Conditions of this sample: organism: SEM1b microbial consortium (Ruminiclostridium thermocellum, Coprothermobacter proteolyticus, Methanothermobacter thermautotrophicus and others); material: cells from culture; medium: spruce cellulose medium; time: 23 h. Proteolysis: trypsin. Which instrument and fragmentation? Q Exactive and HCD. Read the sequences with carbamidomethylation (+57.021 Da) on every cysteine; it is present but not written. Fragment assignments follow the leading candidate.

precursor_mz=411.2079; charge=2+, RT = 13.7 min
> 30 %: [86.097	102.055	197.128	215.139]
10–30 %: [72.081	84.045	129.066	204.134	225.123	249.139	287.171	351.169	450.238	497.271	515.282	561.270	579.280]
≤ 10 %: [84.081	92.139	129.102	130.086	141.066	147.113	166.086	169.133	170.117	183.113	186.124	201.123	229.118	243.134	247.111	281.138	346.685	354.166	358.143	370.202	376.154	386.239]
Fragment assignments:
m/z 147.113: y(1)
m/z 204.134: y(2)
m/z 351.169: y(3)
m/z 450.238: y(4)
m/z 579.280: y(5)
m/z 346.685: y(6)++
m/z 243.134: b(2)
m/z 129.102: y(1)-H2O
m/z 130.086: y(1)-NH3
m/z 186.124: y(2)-H2O
m/z 287.171: y(3)-CH4SO
m/z 386.239: y(4)-CH4SO
m/z 515.282: y(5)-CH4SO
m/z 561.270: y(5)-H2O
m/z 281.138: y(5)-H2O++
m/z 225.123: b(2)-H2O
m/z 354.166: b(3)-H2O
m/z 102.055: a(1)
m/z 215.139: a(2)
m/z 201.123: internal-EV-CO
m/z 229.118: internal-EV
m/z 247.111: internal-VM(ox)
m/z 358.143: internal-EVM(ox)-H2O
m/z 376.154: internal-EVM(ox)
m/z 72.081: immonium V
m/z 84.045: immonium E-H2O
m/z 84.081: immonium K-NH3
m/z 86.097: immonium L/I
First choice: EIEVM(ox)GK, 99%
PTMs: oxidation on M5
Formula: C34H60N8O13S
Calculated mass: 820.4001 Da
Bond coverage: 6 of 6
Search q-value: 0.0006
Protein match: Phosphoglycerate kinase (pgk, A3DBQ0)
Residues: 178-184
Taxon: Acetivibrio thermocellus